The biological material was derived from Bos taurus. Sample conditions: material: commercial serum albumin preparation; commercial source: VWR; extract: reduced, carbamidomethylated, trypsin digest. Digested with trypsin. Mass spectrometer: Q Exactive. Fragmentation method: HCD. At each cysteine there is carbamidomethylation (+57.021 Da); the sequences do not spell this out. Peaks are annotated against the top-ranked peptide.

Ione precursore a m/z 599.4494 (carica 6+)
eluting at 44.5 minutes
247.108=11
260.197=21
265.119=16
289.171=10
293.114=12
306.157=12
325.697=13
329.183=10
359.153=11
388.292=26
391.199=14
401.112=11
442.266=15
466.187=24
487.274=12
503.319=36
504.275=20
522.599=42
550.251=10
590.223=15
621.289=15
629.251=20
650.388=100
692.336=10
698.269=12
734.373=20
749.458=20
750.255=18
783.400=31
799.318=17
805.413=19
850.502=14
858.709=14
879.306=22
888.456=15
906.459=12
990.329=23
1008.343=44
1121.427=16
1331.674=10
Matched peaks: y2 260.197, y3 388.292, y4 503.319, y5 650.388, y5²⁺ 325.697, y6 749.458, y7 850.502, y11 1331.674, y13²⁺ 783.400, y13³⁺ 522.599, b4 442.266, b6 734.373, b7 805.413, b8 906.459, b8-H2O 888.456, int. EY-CO 265.119, int. EY 293.114, int. PHA 306.157, int. AKE 329.183, int. FDK 391.199, int. PHAC 466.187, int. KEYE 550.251, int. PHACY 629.251
Call: LAKEYEATLEECCAKDDPHACYSTVFDKLK (prob. 90%)
Formula: C155H239N39O53S3 | Protein: Albumin (ALB, P02769) | Position in protein: 372-401 | Species: Bos taurus | Precursor neutral mass: 3590.653 Da